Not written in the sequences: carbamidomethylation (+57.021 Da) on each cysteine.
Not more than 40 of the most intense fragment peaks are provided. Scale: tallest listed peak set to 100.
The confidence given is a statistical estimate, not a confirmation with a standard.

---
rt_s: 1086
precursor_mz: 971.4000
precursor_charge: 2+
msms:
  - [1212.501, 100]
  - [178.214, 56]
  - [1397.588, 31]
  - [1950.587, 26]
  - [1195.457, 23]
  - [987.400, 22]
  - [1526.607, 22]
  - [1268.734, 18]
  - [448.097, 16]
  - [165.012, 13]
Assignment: SEAGAEGGAPQNGCQDEHK
Match probability: 60%
Observed mass: 1940.785 Da
Ions assigned:
y8	987.400
y10-NH3	1195.457
y10	1212.501
y13	1397.588
y14	1526.607

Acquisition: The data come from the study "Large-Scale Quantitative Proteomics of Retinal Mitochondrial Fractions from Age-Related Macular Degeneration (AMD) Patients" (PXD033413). Species of origin: Homo sapiens. Protease used: trypsin. Instrument of acquisition: Orbitrap Fusion Lumos.